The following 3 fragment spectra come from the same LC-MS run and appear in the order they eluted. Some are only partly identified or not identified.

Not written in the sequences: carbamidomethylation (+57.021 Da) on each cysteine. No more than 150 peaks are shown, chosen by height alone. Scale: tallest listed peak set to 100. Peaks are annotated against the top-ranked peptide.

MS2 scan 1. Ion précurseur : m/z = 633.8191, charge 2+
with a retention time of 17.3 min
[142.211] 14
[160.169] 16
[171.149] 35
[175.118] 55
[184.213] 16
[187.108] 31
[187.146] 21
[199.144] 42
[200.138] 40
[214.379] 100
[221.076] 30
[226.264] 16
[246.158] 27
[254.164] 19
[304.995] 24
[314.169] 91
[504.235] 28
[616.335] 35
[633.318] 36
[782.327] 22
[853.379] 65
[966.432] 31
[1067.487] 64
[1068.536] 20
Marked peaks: [(175.118, "y1+ +R"), (246.158, "y2+ +A"), (504.235, "y4+ +EE"), (782.327, "y6+ +YD"), (853.379, "y7+ +A"), (966.432, "y8+ +I"), (1067.487, "y9+ +T"), (200.138, "b2+ +AK")]
Top candidate: AKTIAYDEEAR, probability 99%
Intensity explained: 38% | Bonds covered: 7 of 10 | Residues the ladder does not order: A1-K2, Y6-D7

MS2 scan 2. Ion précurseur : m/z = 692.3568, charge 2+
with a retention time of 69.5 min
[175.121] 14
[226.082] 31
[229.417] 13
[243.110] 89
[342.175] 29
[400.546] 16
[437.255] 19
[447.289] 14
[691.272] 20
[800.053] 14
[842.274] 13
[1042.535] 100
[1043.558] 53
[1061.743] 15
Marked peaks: [(175.121, "y1+ +R"), (437.255, "y3+ +YV"), (1042.535, "y8+"), (243.110, "b2+ +NQ"), (342.175, "b3+ +V"), (226.082, "b2-NH3+")]
Top candidate: NQVPFFVDYVR, probability 90%
Intensity explained: 64% | Bonds covered: 4 of 10 | Residues the ladder does not order: N1-Q2, P4-D8, Y9-V10

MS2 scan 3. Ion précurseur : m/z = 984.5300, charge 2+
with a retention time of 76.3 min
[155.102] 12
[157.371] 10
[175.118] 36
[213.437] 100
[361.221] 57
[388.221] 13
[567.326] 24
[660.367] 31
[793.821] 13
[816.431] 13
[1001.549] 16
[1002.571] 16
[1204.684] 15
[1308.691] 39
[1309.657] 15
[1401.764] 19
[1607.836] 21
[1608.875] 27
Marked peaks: [(175.118, "y1+ +R"), (361.221, "y3+ +VS"), (660.367, "y6+ +IAD"), (1401.764, "y13+"), (567.326, "b5+"), (1308.691, "b12+"), (1607.836, "b15+ +IAD")]
Top candidate: [Acetyl]-TVPARPTPLFADIADVSR, probability 60%; or anything else, probability 40%

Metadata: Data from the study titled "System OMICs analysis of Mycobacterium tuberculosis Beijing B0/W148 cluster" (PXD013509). This sample is of Mycobacterium tuberculosis origin. Sample details: material: cells; medium: Middlebrook 7H9 with OADC; extract: whole-cell lysate, in-gel trypsin digest. Proteolytic enzyme: trypsin. The instrument used was Q Exactive.